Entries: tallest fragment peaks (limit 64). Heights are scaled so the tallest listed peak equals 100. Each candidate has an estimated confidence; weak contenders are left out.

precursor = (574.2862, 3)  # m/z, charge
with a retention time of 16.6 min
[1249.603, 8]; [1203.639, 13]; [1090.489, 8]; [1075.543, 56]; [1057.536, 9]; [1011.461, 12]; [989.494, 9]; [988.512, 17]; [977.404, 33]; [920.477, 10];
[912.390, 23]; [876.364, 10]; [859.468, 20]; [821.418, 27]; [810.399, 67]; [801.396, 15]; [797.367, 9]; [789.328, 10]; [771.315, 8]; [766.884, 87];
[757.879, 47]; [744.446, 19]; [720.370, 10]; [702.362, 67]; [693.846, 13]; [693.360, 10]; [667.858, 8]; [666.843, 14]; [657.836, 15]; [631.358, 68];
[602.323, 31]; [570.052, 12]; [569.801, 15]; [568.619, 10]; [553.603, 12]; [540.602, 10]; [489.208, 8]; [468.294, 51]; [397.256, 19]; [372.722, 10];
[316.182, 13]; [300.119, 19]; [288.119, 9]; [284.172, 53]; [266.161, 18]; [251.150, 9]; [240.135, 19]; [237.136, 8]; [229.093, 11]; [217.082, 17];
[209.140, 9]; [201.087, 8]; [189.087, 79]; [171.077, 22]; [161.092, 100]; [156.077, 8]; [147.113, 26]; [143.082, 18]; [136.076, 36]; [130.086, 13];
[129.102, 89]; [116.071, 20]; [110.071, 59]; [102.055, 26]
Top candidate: TSEAEKSEDLYALHK (prob. 99%)
Chemical formula: C74H117N19O28 | Mass error: +3.0 ppm | Intensity explained: 82% | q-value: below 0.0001 | Taxon: Cellulophaga lytica
Explained peaks:
[1249.603, 8] <?>; [1203.639, 13] <y10>; [1090.489, 8] <b10>; [1075.543, 56] <y9>; [1057.536, 9] <y9-H2O>; [1011.461, 12] <?>; [989.494, 9] <?>; [988.512, 17] <y8>; [977.404, 33] <b9>; [920.477, 10] <?>;
[912.390, 23] <?>; [876.364, 10] <?>; [859.468, 20] <y7>; [821.418, 27] <?>; [810.399, 67] <y14^2+>; [801.396, 15] <y14-H2O^2+>; [797.367, 9] <?>; [789.328, 10] <?>; [771.315, 8] <?>; [766.884, 87] <y13^2+>;
[757.879, 47] <y13-H2O^2+>; [744.446, 19] <y6>; [720.370, 10] <?>; [702.362, 67] <y12^2+>; [693.846, 13] <y12-NH3^2+>; [693.360, 10] <y12-H2O^2+>; [667.858, 8] <?>; [666.843, 14] <y11^2+>; [657.836, 15] <y11-H2O^2+>; [631.358, 68] <y5>;
[602.323, 31] <y10^2+>; [570.052, 12] <?>; [569.801, 15] <?>; [568.619, 10] <?>; [553.603, 12] <?>; [540.602, 10] <y14^3+>; [489.208, 8] <b9^2+>; [468.294, 51] <y4>; [397.256, 19] <y3>; [372.722, 10] <y6^2+>;
[316.182, 13] <y5^2+>; [300.119, 19] <b3-H2O>; [288.119, 9] <SEA internal>; [284.172, 53] <y2>; [266.161, 18] <y2-H2O>; [251.150, 9] <LH internal>; [240.135, 19] <?>; [237.136, 8] <?>; [229.093, 11] <?>; [217.082, 17] <SE internal>;
[209.140, 9] <?>; [201.087, 8] <EA internal>; [189.087, 79] <b2>; [171.077, 22] <b2-H2O>; [161.092, 100] <a2>; [156.077, 8] <?>; [147.113, 26] <y1>; [143.082, 18] <?>; [136.076, 36] <imm Y>; [130.086, 13] <y1-NH3>;
[129.102, 89] <y1-H2O>; [116.071, 20] <?>; [110.071, 59] <imm H>; [102.055, 26] <imm E>

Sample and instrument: The study's record names Cellulophaga lytica and Pseudosulfitobacter pseudonitzschiae. Enzymatic digestion was performed using trypsin. These are HCD spectra acquired on Orbitrap Exploris 480.